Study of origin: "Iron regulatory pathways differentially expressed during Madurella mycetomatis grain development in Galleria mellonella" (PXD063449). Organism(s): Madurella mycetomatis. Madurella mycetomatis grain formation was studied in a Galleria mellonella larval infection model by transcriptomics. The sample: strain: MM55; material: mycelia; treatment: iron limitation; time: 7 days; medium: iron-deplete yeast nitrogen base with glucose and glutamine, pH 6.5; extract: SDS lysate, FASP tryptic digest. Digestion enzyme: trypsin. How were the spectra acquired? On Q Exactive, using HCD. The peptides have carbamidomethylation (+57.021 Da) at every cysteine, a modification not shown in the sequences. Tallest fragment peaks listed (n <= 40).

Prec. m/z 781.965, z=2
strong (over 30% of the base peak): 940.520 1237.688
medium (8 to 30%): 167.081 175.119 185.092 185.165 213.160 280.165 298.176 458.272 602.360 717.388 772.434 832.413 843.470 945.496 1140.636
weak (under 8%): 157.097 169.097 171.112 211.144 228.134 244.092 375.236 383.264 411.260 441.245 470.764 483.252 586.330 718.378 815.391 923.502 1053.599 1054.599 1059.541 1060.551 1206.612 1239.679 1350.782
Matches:
  IVLPSLPASVQPSVR: almost certain
Modifications: none; Molecular formula: C71H123N19O20; Protein: Squalene monooxygenase (MMYC01_203602, A0A175W9A7); Protein positions: 313-327; Observed mass: 1561.915 Da; Order taken from the database: I1-V2, S9-V10, P12-V14
Ion assignments: 175.119 [y1] | 458.272 [y4] | 586.330 [y5] | 772.434 [y7] | 843.470 [y8] | 940.520 [y9] | 470.764 [y9²⁺] | 1053.599 [y10] | 1140.636 [y11] | 1237.688 [y12] | 1350.782 [y13] | 213.160 [b2] | 441.245 [y4-NH3] | 923.502 [y9-NH3] | 185.165 [a2] | 157.097 [internal-PS-CO] | 167.081 [internal-PS-H2O] | 169.097 [internal-PA] | 185.092 [internal-PS] | 211.144 [internal-LP] | 228.134 [internal-VQ] | 280.165 [internal-LPS-H2O] | 298.176 [internal-LPS] | 411.260 [internal-LPSL] | 483.252 [internal-PASVQ] | 1054.599 [y10 M+1]